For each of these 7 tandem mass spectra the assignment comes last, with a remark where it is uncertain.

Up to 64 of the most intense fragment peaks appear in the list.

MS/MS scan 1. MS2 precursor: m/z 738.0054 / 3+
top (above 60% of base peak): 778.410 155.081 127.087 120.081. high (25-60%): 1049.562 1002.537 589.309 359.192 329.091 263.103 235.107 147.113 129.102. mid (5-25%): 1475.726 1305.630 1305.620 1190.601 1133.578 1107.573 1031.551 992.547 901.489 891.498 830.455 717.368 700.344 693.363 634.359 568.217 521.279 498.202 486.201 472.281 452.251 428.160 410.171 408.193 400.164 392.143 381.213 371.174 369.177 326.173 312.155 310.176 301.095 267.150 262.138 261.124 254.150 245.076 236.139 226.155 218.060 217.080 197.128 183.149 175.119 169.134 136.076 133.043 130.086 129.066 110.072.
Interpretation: GPVDFFDEN(deam)GMTALQHAAYK
Confidence: 0.98
Mods: deamidation on N9
Molecular formula: C99H142N24O32S
Precursor mass error: +0.0 ppm
Cleavages seen: 15 of 19
Peak annotations: 110.072 is imm(H) | 120.081 is imm(F) | 127.087 is a(2) | 129.102 is y(1)-H2O | 130.086 is y(1)-NH3 | 136.076 is imm(Y) | 147.113 is y(1) | 155.081 is b(2) | 169.134 is int(PV-CO) | 197.128 is int(PV) | 217.080 is int(DE-CO) | 226.155 is a(3) | 235.107 is int(AY) | 236.139 is b(3)-H2O | 245.076 is int(DE) | 254.150 is b(3) | 263.103 is int(DF) | 310.176 is y(2) | 312.155 is int(PVD) | 369.177 is b(4) | 381.213 is y(3) | 392.143 is int(FDE) | 410.171 is int(DFF) | 452.251 is y(4) | 589.309 is y(5) | 700.344 is y(6)-NH3 | 717.368 is y(6) | 830.455 is y(7) | 901.489 is y(8) | 1002.537 is y(9) | 1133.578 is y(10) | 1190.601 is y(11) | 1305.630 is y(12)

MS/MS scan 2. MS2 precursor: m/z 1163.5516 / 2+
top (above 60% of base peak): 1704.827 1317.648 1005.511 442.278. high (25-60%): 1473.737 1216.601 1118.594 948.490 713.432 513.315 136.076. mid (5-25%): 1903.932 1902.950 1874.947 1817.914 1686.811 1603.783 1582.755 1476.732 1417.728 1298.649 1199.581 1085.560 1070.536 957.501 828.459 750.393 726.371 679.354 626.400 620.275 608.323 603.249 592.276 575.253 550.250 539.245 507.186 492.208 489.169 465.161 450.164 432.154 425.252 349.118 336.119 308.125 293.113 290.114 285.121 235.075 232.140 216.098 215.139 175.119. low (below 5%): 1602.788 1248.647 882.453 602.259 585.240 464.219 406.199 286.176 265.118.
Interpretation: M(ox)SNTGITEGVTMQEDSLAPLGR as its M+3 isotope
Confidence: 0.99
Mods: oxidation on M1
Molecular formula: C94H159N27O37S2
Cleavages seen: 18 of 21
Peak annotations: 175.119 is y(1) | 215.139 is int(IT) | 216.098 is int(NT) | 232.140 is y(2) | 235.075 is b(2) | 285.121 is b(3)-CH4SO | 349.118 is b(3) | 425.252 is y(4)-NH3 | 432.154 is b(4)-H2O | 442.278 is y(4) | 450.164 is b(4) | 507.186 is b(5) | 513.315 is y(5) | 592.276 is a(6) | 602.259 is b(6)-H2O | 603.249 is b(6)-NH3 | 620.275 is b(6) | 626.400 is y(6) | 713.432 is y(7) | 828.459 is y(8) | 957.501 is y(9) | 1085.560 is y(10) | 1199.581 is y(11)-NH3 | 1216.601 is y(11) | 1317.648 is y(12) | 1473.737 is y(14) | 1602.788 is y(15) | 1603.783 is y(15) isotope | 1686.811 is y(16)-NH3

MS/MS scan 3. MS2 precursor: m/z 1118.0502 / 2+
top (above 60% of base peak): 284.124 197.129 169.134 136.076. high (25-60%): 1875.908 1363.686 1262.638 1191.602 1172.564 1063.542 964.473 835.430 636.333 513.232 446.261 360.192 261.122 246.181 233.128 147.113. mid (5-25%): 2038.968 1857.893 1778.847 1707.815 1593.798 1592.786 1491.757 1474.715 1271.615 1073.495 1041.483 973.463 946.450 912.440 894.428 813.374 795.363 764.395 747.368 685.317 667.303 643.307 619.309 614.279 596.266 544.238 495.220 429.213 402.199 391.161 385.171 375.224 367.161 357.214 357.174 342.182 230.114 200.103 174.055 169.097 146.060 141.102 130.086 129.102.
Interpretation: VPYPADTQTAQVEAQW(kyn)AEVK
Confidence: 0.90
Mods: oxidation to kynurenine on W16
Molecular formula: C99H151N25O34
Precursor mass error: +0.1 ppm
Cleavages seen: 18 of 19
Peak annotations: 129.102 is y(1)-H2O | 130.086 is y(1)-NH3 | 136.076 is imm(Y) | 141.102 is int(PA-CO) | 147.113 is y(1) | 169.097 is int(PA) | 169.134 is a(2) | 197.129 is b(2) | 200.103 is int(AQ) | 230.114 is int(TQ) | 233.128 is int(PY-CO) | 246.181 is y(2) | 261.122 is int(PY) | 284.124 is int(PAD) | 342.182 is b(3)-H2O | 357.174 is int(QVE) | 357.214 is y(3)-H2O | 360.192 is b(3) | 375.224 is y(3) | 385.171 is int(PADT) | 391.161 is int(W(kyn)AE) | 402.199 is int(TQTA) | 429.213 is int(PYPA) | 446.261 is y(4) | 513.232 is int(PADTQ) | 544.238 is int(PYPAD) | 614.279 is int(PADTQT) | 619.309 is y(5)-NH3 | 636.333 is y(5) | 643.307 is b(6) | 747.368 is y(6)-NH3 | 764.395 is y(6) | 835.430 is y(7) | 964.473 is y(8) | 973.463 is b(9) | 1063.542 is y(9) | 1172.564 is b(11) | 1191.602 is y(10) | 1262.638 is y(11) | 1271.615 is b(12) | 1363.686 is y(12) | 1474.715 is y(13)-NH3 | 1491.757 is y(13) | 1592.786 is y(14) | 1593.798 is y(14) isotope | 1707.815 is y(15) | 1778.847 is y(16) | 1857.893 is y(17)-H2O | 1875.908 is y(17) | 2038.968 is y(18)

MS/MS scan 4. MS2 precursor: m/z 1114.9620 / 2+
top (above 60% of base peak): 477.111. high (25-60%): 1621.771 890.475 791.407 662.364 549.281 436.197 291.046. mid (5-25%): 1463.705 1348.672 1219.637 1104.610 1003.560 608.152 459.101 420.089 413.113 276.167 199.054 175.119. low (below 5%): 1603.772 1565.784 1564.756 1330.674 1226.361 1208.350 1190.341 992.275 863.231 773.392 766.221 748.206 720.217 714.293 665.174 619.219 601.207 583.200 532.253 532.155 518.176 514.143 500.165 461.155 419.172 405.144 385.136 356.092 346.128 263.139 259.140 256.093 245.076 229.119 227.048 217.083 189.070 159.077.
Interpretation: C(pyrocam)M(ox)EGMGTDEDTLVEILC(cam)TR
Confidence: 0.90
Mods: cyclised carbamidomethylation on C1, oxidation on M2 and carbamidomethylation on C17
Precursor mass error: -0.5 ppm
Cleavages seen: 17 of 18
Peak annotations: 159.077 is int(GT) | 175.119 is y(1) | 189.070 is int(GM) | 217.083 is int(TD) | 227.048 is b(2)-CH4SO | 229.119 is int(VE) | 245.076 is int(DE) | 259.140 is y(2)-NH3 | 276.167 is y(2) | 291.046 is b(2) | 356.092 is b(3)-CH4SO | 405.144 is int(MGTD) | 413.113 is b(4)-CH4SO | 419.172 is y(3)-NH3 | 420.089 is b(3) | 436.197 is y(3) | 459.101 is b(4)-H2O | 461.155 is int(TDED) | 477.111 is b(4) | 532.253 is y(4)-NH3 | 549.281 is y(4) | 608.152 is b(5) | 662.364 is y(5) | 665.174 is b(6) | 748.206 is b(7)-H2O | 766.221 is b(7) | 773.392 is y(6)-H2O | 791.407 is y(6) | 863.231 is b(8)-H2O | 890.475 is y(7) | 992.275 is b(9)-H2O | 1003.560 is y(8) | 1104.610 is y(9) | 1208.350 is b(11)-H2O | 1219.637 is y(10) | 1226.361 is b(11) | 1330.674 is y(11)-H2O | 1348.672 is y(11) | 1463.705 is y(12) | 1564.756 is y(13) | 1603.772 is y(14)-H2O | 1621.771 is y(14)

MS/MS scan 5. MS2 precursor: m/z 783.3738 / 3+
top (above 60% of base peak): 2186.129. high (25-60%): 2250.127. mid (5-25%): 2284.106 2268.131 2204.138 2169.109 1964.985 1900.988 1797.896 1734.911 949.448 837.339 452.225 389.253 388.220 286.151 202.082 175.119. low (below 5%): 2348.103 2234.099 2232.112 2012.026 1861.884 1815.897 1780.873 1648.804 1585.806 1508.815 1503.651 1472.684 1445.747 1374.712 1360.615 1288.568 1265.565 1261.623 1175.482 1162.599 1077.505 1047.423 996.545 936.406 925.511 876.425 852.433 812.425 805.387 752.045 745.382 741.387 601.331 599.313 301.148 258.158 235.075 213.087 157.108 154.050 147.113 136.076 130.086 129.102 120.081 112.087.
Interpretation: REPS(ph)PERDQIALAGM(ox)PDITR
Confidence: 0.85
Mods: phosphorylation on S4 and oxidation on M15
Molecular formula: C94H159N30O36PS
Precursor mass error: +0.2 ppm
Cleavages seen: 9 of 19
Peak annotations: 112.087 is imm(R-NH3) | 157.108 is y(1)-H2O | 175.119 is y(1) | 258.158 is a(2) | 286.151 is b(2) | 389.253 is y(3) | 452.225 is b(4)-H3PO4 | 601.331 is y(5) | 741.387 is y(7)-CH4SO | 805.387 is y(7) | 812.425 is y(8)-CH4SO | 876.425 is y(8) | 925.511 is y(9)-CH4SO | 949.448 is b(8)-H3PO4 | 996.545 is y(10)-CH4SO | 1047.423 is b(8) | 1077.505 is b(9)-H3PO4 | 1175.482 is b(9) | 1261.623 is b(11)-H3PO4 | 1288.568 is b(10) | 1374.712 is b(12)-H3PO4 | 1445.747 is b(13)-H3PO4 | 1472.684 is b(12) | 1508.815 is y(14)-CH4SO | 1734.911 is y(16)-CH4SO | 1861.884 is b(17)-H3PO4 | 1964.985 is y(18)-H3PO4 | 2348.103 is precursor

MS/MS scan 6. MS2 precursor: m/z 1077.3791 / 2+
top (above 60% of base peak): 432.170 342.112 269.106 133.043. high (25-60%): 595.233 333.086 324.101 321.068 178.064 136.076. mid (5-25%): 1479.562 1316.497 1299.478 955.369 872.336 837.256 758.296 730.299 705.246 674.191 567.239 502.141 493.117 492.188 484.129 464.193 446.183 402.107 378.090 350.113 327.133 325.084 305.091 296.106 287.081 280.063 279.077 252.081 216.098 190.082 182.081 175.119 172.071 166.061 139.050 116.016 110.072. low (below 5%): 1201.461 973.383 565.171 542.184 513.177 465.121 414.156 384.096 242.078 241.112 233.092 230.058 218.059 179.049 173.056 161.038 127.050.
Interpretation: MHYYYNTNNDYN(deam)GC(cam)C(cam)Y as its M+1 isotope
Confidence: 0.90
Mods: deamidation on N12, carbamidomethylation on C14 and carbamidomethylation on C15
Molecular formula: C92H117N23O32S3
Cleavages seen: 12 of 15
Peak annotations: 110.072 is imm(H) | 133.043 is imm(C(cam)) | 136.076 is imm(Y) | 173.056 is int(N(deam)G) | 182.081 is y(1) | 216.098 is int(NT) | 218.059 is int(GC(cam)) | 241.112 is a(2) | 269.106 is b(2) | 321.068 is int(C(cam)C(cam)) | 324.101 is y(2)-H2O | 327.133 is int(YY) | 333.086 is int(N(deam)GC(cam)) | 342.112 is y(2) | 378.090 is int(GC(cam)C(cam)) | 414.156 is b(3)-H2O | 432.170 is b(3) | 464.193 is int(HYY) | 484.129 is y(3)-H2O | 493.117 is int(N(deam)GC(cam)C(cam)) | 502.141 is y(3) | 567.239 is a(4) | 595.233 is b(4) | 674.191 is y(5) | 730.299 is a(5) | 758.296 is b(5) | 837.256 is y(6) | 872.336 is b(6) | 955.369 is b(7)-H2O | 973.383 is b(7) | 1201.461 is b(9) | 1299.478 is b(10)-NH3 | 1316.497 is b(10) | 1479.562 is b(11)

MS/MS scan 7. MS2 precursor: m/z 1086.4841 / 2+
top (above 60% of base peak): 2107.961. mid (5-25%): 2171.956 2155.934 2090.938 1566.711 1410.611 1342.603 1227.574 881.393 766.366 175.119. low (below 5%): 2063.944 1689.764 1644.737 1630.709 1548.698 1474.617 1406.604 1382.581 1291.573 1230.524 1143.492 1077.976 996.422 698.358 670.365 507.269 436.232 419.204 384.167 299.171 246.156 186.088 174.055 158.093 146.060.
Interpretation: NAIQDRPLSFDDC(cam)VAWAR plus a calcium ion in place of two protons (+37.947 Da), site not determined
Confidence: 0.40
Peak annotations: 158.093 is a(2) | 175.119 is y(1) | 186.088 is b(2) | 246.156 is y(2) | 299.171 is b(3) | 670.365 is a(6) | 698.358 is b(6) | 1077.976 is precursor-NH3++ | 1474.617 is y(12) | 1630.709 is y(13) | 2171.956 is precursor

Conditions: Species listed for the study: Spodoptera frugiperda and Trichoplusia ni. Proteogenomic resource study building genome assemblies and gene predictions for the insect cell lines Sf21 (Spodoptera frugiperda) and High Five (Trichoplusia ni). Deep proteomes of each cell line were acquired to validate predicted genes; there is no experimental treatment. Digest: trypsin. Fragment m/z values are singly charged equivalents where a charge could be assigned, and as recorded otherwise.